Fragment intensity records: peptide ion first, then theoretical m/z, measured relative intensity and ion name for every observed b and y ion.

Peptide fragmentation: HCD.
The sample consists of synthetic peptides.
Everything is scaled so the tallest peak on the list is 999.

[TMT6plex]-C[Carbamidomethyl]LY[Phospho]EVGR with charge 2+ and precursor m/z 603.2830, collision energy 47
<pre>
[175.119,999] [y1]
[232.140,460] [y2]
[331.209,450] [y3]
[390.201,739] [b1]
[460.251,80] [y4]
[503.285,679] [b2]
[746.315,340] [b3]
[816.365,100] [y6]
[875.357,220] [b4]
</pre>

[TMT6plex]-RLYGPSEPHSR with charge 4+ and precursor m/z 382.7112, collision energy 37
<pre>
[175.119,649] [y1]
[193.639,170] [b1++]
[200.109,300] [y3++]
[248.635,200] [y4++]
[250.181,30] [b2++]
[262.151,729] [y2]
[331.713,60] [b3++]
[360.224,999] [b4++]
[386.271,80] [b1]
[399.210,909] [y3]
[408.750,230] [b5++]
[452.266,390] [b6++]
[496.263,519] [y4]
[516.787,200] [b7++]
[565.314,40] [b8++]
[625.305,40] [y5]
[662.419,50] [b3]
[712.337,60] [y6]
[719.440,160] [b4]
[903.525,90] [b6]
</pre>

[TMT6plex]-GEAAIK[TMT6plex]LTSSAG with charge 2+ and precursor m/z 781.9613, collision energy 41
<pre>
[287.192,90] [b1]
[416.234,320] [b2]
[487.271,410] [b3]
[514.829,340] [b6++]
[558.308,999] [b4]
[571.371,130] [b7++]
[621.895,90] [b8++]
[665.411,80] [b9++]
[671.393,509] [b5]
[708.927,50] [b10++]
[892.530,200] [y7]
[1005.614,70] [y8]
[1028.651,30] [b6]
[1076.651,40] [y9]
[1147.688,50] [y10]
</pre>

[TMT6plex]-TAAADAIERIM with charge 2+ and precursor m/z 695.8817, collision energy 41
<pre>
[263.142,90] [y2]
[331.218,300] [b1]
[402.255,140] [b2]
[419.243,330] [y3]
[473.292,290] [b3]
[544.329,170] [b4]
[564.814,240] [b9++]
[659.356,999] [b5]
[730.393,989] [b6]
[732.407,989] [y6]
[843.477,210] [b7]
[918.471,120] [y8]
[972.520,230] [b8]
[989.508,210] [y9]
[1060.546,230] [y10]
</pre>

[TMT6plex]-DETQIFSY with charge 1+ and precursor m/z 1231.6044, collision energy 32
<pre>
[345.197,140] [b1]
[474.240,200] [b2]
[575.287,260] [b3]
[703.346,999] [b4]
[816.430,500] [b5]
[963.498,230] [b6]
[1050.531,80] [b7]
</pre>

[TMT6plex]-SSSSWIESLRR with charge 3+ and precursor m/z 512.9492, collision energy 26
<pre>
[175.119,500] [y1]
[266.172,500] [y4++]
[578.298,500] [b4]
[681.864,999] [b10++]
[764.378,500] [b5]
</pre>

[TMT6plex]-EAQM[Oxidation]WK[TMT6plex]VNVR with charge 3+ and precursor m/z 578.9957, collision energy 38
<pre>
[175.119,999] [y1]
[274.187,108] [y2]
[359.213,459] [b1]
[388.230,108] [y3]
[422.782,135] [y5++]
[430.250,297] [b2]
[487.299,135] [y4]
[515.822,324] [y6++]
[624.844,324] [b6++]
[674.378,81] [b7++]
[688.887,81] [y9++]
[705.344,135] [b4]
[731.400,189] [b8++]
[844.557,54] [y5]
[1030.636,27] [y6]
</pre>

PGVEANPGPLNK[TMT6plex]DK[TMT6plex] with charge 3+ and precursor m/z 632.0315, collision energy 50
<pre>
[155.081,999] [b2]
[254.150,200] [b3]
[376.276,250] [y1]
[383.193,110] [b4]
[454.230,40] [b5]
[481.805,30] [y4++]
[491.303,80] [y2]
[538.347,10] [y5++]
[586.874,40] [y6++]
[615.385,30] [y7++]
[663.911,20] [y8++]
[848.561,20] [y3]
[962.604,20] [y4]
[1172.740,30] [y6]
</pre>